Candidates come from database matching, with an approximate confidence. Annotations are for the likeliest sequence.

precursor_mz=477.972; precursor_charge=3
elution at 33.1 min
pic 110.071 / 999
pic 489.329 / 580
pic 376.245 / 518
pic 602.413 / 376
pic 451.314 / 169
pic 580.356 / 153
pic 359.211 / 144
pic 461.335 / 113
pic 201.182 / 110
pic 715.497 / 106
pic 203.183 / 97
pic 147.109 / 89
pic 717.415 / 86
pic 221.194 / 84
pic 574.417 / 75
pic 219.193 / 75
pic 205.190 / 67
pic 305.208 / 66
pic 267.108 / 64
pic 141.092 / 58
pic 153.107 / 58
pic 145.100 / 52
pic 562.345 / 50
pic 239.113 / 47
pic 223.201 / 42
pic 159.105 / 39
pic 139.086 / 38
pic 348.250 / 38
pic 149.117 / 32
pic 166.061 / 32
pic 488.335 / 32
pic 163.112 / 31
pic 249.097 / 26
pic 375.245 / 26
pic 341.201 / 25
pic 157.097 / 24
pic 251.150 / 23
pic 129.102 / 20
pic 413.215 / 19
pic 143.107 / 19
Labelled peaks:
mz,ion
451.314,y1+ +K[+304.2054]
580.356,y2+ +E
717.415,y3+ +H
359.211,y3++
376.245,b1+ +[+304.2054]-A
489.329,b2+ +L
602.413,b3+ +L
715.497,b4+ +I
562.345,y2-H2O+
348.250,a1+
461.335,a2+
574.417,a3+
239.113,internal HE-CO
249.097,internal HE-H2O
251.150,internal IH
267.108,internal HE
110.071,Imm-H
305.208,whole tag
Peptide: [+304.2054]-ALLIHEK[+304.2054] (prob. 0.99)
Modified residues: an iTRAQ 8-plex tag on the N-terminus and an iTRAQ 8-plex tag on K7
Theoretical neutral mass: 1430.9071 Da
Share of listed intensity explained: 77%
Cleavages seen: 6 of 6
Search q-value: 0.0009
Precursor neutral mass: 1430.894 Da

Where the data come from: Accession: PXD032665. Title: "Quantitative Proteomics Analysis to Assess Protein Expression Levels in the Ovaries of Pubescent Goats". This one is from Capra hircus. Sample details: strain: Anhui white goat; material: ovary; itraq mix: prepubertal and pubertal ovaries. Protease used: trypsin. Instrument = Q Exactive HF.